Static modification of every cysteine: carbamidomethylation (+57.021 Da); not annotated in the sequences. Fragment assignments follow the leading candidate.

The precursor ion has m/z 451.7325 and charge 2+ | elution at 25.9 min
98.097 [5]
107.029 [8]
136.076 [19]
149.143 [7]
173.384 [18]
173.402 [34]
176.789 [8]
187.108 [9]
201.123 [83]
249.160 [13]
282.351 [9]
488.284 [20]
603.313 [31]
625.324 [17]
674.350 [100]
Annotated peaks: y4 488.28 | y5 +D 603.31 | y6 +A 674.35 | a2 201.12
Best hit: EVADAEIR, 0.85 / anything else, 0.15
Modified residues: none | Elemental formula: C37H63N11O15 | Precursor error: -0.1 ppm | Backbone bonds with an ion: 3 of 7 | Organism: Ferrimicrobium acidiphilum | Observed mass: 901.450 Da | Peptide ends: one end was not made by the enzyme | Residues whose order the peaks leave open: E1-V2, A5-R8

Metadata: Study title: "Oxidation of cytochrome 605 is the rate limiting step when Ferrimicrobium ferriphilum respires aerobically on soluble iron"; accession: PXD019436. Species of origin: Ferrimicrobium acidiphilum DSM 19497. Sample conditions: run type: fraction series; strain: DSM 19497; material: cells; fraction: basic reverse phase fraction 01. Enzymatic digestion was performed using trypsin. Instrument: Orbitrap Fusion; fragmentation: HCD.